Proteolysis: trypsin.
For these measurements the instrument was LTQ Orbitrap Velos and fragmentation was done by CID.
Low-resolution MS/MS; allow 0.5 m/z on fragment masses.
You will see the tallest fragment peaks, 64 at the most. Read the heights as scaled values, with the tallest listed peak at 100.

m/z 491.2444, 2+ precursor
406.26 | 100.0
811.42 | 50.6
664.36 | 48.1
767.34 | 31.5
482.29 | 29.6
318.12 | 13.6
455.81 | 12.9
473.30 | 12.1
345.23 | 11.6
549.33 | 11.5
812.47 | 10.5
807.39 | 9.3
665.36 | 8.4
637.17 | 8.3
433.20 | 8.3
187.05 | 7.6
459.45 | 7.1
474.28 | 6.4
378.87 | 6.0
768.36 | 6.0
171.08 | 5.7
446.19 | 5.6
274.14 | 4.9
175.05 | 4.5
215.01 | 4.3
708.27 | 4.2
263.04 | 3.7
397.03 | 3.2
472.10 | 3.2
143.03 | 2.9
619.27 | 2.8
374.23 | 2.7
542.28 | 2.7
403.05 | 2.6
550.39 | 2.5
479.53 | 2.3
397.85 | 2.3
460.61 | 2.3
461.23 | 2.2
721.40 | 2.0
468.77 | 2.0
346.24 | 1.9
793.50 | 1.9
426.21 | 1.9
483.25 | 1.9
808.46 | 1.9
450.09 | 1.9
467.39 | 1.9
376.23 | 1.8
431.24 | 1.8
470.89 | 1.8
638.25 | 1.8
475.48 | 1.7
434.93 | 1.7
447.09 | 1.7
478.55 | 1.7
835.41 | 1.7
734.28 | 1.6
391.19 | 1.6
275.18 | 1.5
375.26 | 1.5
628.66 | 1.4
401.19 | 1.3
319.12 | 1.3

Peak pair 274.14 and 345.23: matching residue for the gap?
Peak-to-peak difference 71.09; matches alanine (A), residue mass 71.04.

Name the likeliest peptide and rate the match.
AVM[+15.9949]DGFAVR
How sure: very high, 99%

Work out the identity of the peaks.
{"175.05": "y1", "274.14": "y2", "345.23": "y3", "549.33": "y5", "664.36": "y6", "811.42": "y7", "406.26": "y7++", "455.81": "y8++", "171.08": "b2", "318.12": "b3", "433.20": "b4", "637.17": "b6", "708.27": "b7", "807.39": "b8", "472.10": "b5-H2O", "619.27": "b6-H2O", "143.03": "a2", "482.29": "parent-H2O++", "550.39": "y5 isotope", "638.25": "b6 isotope", "665.36": "y6 isotope", "808.46": "b8 isotope", "812.47": "y7 isotope"}

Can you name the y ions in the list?
y1, y2, y3, y5, y6, y7 and y8.

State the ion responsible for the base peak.
m/z 406.26 is identified as y7++, representing the last 7 residues (MDGFAVR), charge 2+.

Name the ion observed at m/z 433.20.
It is b4 at m/z 433.20: the first 4 residues (AVMD), charge 1+.